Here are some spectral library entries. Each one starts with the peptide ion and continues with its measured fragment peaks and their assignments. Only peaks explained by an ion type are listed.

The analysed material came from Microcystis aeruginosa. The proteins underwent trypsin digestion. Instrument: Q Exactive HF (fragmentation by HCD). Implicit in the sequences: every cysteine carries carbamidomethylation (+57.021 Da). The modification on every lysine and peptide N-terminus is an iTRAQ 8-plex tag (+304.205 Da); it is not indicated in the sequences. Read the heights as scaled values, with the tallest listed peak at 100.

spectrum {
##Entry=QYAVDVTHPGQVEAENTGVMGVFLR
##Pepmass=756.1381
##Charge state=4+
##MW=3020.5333
101.071;18 Imm-Q
102.055;34 Imm-E
104.053;26 Imm-M
110.071;45 Imm-H
136.076;38 Imm-Y
175.119;61 y1
283.139;35 internal-PGQ
305.209;32 tag ion
433.268;60 b1
435.272;34 y3
591.360;100 y5
596.333;23 b2
667.365;29 b3
722.401;99 y6
750.889;42 b11^2
766.430;21 b4
800.421;26 b12^2
821.464;19 y7
864.940;36 b13^2
865.445;51 b13^2 13C
878.497;47 y8
881.465;25 b5
900.460;27 b14^2
1218.630;21 b8
}
Confidence in the match: 99%

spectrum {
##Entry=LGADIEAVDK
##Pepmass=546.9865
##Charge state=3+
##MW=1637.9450
102.055;30 Imm-E
129.066;4 internal-GA
143.118;12 internal-AV-CO
171.112;5 internal-AV
243.134;5 internal-IE
244.092;8 internal-GAD
305.210;14 tag ion
418.293;34 b1
451.315;41 y1
475.315;13 b2
566.341;43 y2
661.378;100 b4
665.409;11 y3
736.448;7 y4
774.464;22 b5
903.506;23 b6
974.540;9 b7
}
Confidence in the match: 99%

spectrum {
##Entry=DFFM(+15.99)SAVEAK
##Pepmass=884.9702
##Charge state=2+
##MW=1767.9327
305.209;21 tag ion
392.241;21 a1
420.236;100 b1
451.314;38 y1
522.352;23 y2
539.310;33 a2
567.305;28 b2
651.396;11 y3
686.378;23 a3
714.372;26 b3
750.462;8 y4
797.408;11 b4-CH4SO
852.970;23 parent-CH4SO^2
955.479;14 b6-CH4SO
1054.545;10 b7-CH4SO
1183.589;8 b8-CH4SO
}
Confidence in the match: 99%

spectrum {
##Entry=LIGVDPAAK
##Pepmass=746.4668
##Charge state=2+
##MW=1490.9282
305.208;72 tag ion
390.296;20 a1
418.291;68 b1
451.313;59 y1
531.373;27 b2
588.394;18 b3
687.460;16 b4
690.440;64 y4
802.491;100 b5
}
Confidence in the match: 99%

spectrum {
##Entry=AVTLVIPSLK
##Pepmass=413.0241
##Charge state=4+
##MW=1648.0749
157.097;33 internal-PS-CO
167.081;20 internal-PS-H2O
185.092;24 internal-PS
185.165;23 internal-LV-CO
187.144;29 internal-TL-CO
213.159;11 internal-LV
215.139;38 internal-TL
296.196;9 internal-VTL-H2O
305.209;20 tag ion
314.206;16 internal-VTL
374.745;18 y4^2
376.245;100 b1
451.314;80 y1
475.315;35 b2
558.352;39 b3-H2O
564.397;23 y2
576.361;35 b3
651.432;24 y3
671.435;17 b4-H2O
689.445;41 b4
748.481;14 y4
788.517;19 b5
}
Confidence in the match: 99%